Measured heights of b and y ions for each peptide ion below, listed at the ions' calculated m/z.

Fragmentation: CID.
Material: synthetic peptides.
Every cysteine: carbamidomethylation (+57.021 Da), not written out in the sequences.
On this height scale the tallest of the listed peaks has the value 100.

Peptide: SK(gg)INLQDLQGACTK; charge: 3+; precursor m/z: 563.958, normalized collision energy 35
<pre>
624.306|100 (y11^2+),
536.250|97 (y5),
664.308|56 (y6),
513.783|55 (b8^2+),
577.812|32 (b9^2+),
557.304|25 (b4),
680.848|22 (y12^2+),
510.743|20 (y9^2+),
641.841|19 (b11^2+),
457.241|18 (b7^2+),
399.727|17 (b6^2+),
772.380|17 (b13^2+),
408.191|16 (y3),
389.200|15 (y7^2+),
446.713|15 (y8^2+),
670.388|14 (b5),
443.261|13 (b3),
606.323|13 (b10^2+),
892.419|13 (y8),
913.474|13 (b7),
479.228|12 (y4),
330.177|10 (b2),
332.658|10 (y6^2+),
798.447|10 (b6),
721.856|8 (b12^2+),
777.392|8 (y7),
248.160|7 (y2),
335.698|6 (b5^2+),
1026.558|4 (b8),
801.917|1 (y13^2+)
</pre>

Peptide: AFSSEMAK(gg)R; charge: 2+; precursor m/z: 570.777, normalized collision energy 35
<pre>
461.724|100 (y7^2+),
619.334|97 (y4),
922.441|83 (y7),
488.294|73 (y3),
835.409|50 (y6),
417.257|40 (y2),
748.377|40 (y5),
966.435|25 (b8),
219.113|24 (b2),
535.258|24 (y8^2+),
306.145|16 (b3),
374.692|15 (y5^2+),
522.219|15 (b5),
418.208|13 (y6^2+),
175.119|12 (y1),
653.260|9 (b6),
724.297|9 (b7),
393.177|2 (b4)
</pre>

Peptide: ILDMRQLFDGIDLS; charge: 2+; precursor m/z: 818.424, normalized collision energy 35
<pre>
766.362|100 (y7),
709.361|90 (b12^2+),
1017.555|65 (b8),
870.487|32 (b7),
761.882|24 (y13^2+),
619.293|23 (y6),
757.403|19 (b6),
1302.688|17 (b11),
1132.582|12 (b9),
705.340|11 (y12^2+),
651.847|10 (b11^2+),
1189.603|9 (b10),
629.344|8 (b5),
1417.714|7 (b12),
595.305|6 (b10^2+),
879.446|4 (y8),
1163.605|4 (y10),
1409.673|4 (y12),
342.202|3 (b3),
1007.504|3 (y9),
1294.646|3 (y11),
334.161|2 (y3),
566.795|2 (b9^2+),
647.827|2 (y11^2+),
447.245|1 (y4),
504.266|1 (y5)
</pre>

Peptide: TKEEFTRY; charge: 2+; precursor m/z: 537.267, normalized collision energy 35
<pre>
844.384|100 (y6),
715.341|36 (y5),
446.730|25 (b7^2+),
230.150|22 (b2),
586.298|22 (y4),
486.743|20 (y7^2+),
359.193|14 (b3),
439.230|9 (y3),
488.235|7 (b4),
338.182|3 (y2),
635.304|3 (b5),
182.081|2 (y1),
892.452|2 (b7),
736.351|1 (b6)
</pre>

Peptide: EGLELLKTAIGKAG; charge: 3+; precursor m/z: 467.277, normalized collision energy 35
<pre>
534.819|100 (b10^2+),
332.193|83 (y4),
445.277|83 (y5),
662.895|51 (b13^2+),
627.377|48 (b12^2+),
429.774|39 (y9^2+),
429.198|32 (b4),
442.758|26 (b8^2+),
309.184|18 (y7^2+),
392.234|18 (b7^2+),
478.277|18 (b9^2+),
516.314|16 (y6),
617.362|16 (y7),
607.379|15 (y12^2+),
783.461|11 (b7),
258.661|7 (y6^2+),
563.329|7 (b11^2+),
655.366|7 (b6),
223.142|6 (y5^2+),
550.837|5 (y11^2+),
955.546|5 (b9),
275.171|4 (y3),
373.232|4 (y8^2+),
486.316|4 (y10^2+),
542.282|4 (b5),
745.457|4 (y8),
884.509|4 (b8),
187.071|3 (b2),
635.890|3 (y13^2+),
147.076|2 (y2),
300.155|2 (b3)
</pre>

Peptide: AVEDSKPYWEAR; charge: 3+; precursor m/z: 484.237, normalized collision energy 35
<pre>
640.799|100 (y10^2+),
576.278|6 (y9^2+),
171.113|4 (b2),
518.764|2 (y8^2+),
475.248|1 (y7^2+)
</pre>

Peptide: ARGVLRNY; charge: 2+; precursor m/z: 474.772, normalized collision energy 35
<pre>
384.235|100 (b4),
721.399|53 (y6),
327.214|44 (b6^2+),
452.225|19 (y3),
497.319|17 (b5),
228.146|11 (b2),
565.309|11 (y4),
296.124|6 (y2),
439.254|6 (y7^2+),
664.378|6 (y5)
</pre>

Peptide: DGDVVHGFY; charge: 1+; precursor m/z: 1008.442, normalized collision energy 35
<pre>
827.368|100 (b8),
523.230|37 (y4),
623.278|35 (b6),
893.415|27 (y8),
680.300|22 (b7),
721.367|13 (y6),
622.298|9 (y5),
387.151|2 (b4),
486.219|2 (b5),
836.394|2 (y7)
</pre>

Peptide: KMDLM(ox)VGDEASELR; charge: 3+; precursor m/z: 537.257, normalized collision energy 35
<pre>
504.278|100 (y4),
518.228|93 (b9^2+),
553.746|67 (b10^2+),
575.315|63 (y5),
661.784|55 (b12^2+),
635.289|45 (b5),
734.358|31 (b6),
597.263|27 (b11^2+),
417.246|25 (y3),
718.326|24 (b13^2+),
488.254|22 (b4),
288.203|20 (y2),
438.707|20 (y8^2+),
704.357|19 (y6),
453.707|16 (b8^2+),
876.406|14 (y8),
741.334|12 (y13^2+),
367.682|11 (b6^2+),
396.193|10 (b7^2+),
791.379|9 (b7),
175.119|8 (y1),
906.406|8 (b8),
410.196|7 (y7^2+),
819.384|6 (y7),
675.814|5 (y12^2+),
244.631|4 (b4^2+),
618.300|4 (y11^2+),
561.758|3 (y10^2+),
975.474|3 (y9),
1035.448|3 (b9),
252.642|2 (y4^2+),
352.682|2 (y6^2+),
260.143|1 (b2),
318.148|1 (b5^2+),
375.170|1 (b3)
</pre>

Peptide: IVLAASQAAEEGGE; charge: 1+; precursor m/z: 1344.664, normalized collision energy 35
<pre>
1083.568|100 (b11),
1197.611|98 (b13),
954.525|49 (b10),
1140.589|40 (b12),
754.446|38 (b8),
825.483|28 (b9),
877.353|15 (y9),
683.409|14 (b7),
1132.512|14 (y12),
790.321|13 (y8),
1019.428|13 (y11),
948.391|9 (y10),
468.318|4 (b5),
662.263|3 (y7),
1231.580|3 (y13),
520.189|2 (y5),
591.226|2 (y6),
555.350|1 (b6)
</pre>

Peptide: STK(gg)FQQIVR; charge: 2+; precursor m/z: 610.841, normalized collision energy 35
<pre>
516.801|100 (y7^2+),
790.457|56 (y6),
643.389|28 (y5),
431.225|24 (b3),
515.330|24 (y4),
1046.563|19 (b8),
387.271|18 (y3),
274.187|15 (y2),
947.495|15 (b7),
578.293|13 (b4),
706.352|9 (b5),
834.410|8 (b6),
567.325|6 (y8^2+),
175.119|4 (y1),
1032.595|3 (y7),
258.169|1 (y4^2+),
417.709|1 (b6^2+),
474.251|1 (b7^2+)
</pre>

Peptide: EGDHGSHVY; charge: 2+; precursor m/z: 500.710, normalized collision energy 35
<pre>
410.173|100 (b8^2+),
720.270|22 (b7),
360.638|20 (b7^2+),
281.150|16 (y2),
436.188|15 (y8^2+),
182.081|9 (y1),
350.164|7 (y6^2+),
562.262|6 (y5),
699.321|4 (y6),
281.635|3 (y5^2+),
439.157|3 (b4),
819.338|3 (b8),
407.678|2 (y7^2+),
418.208|2 (y3)
</pre>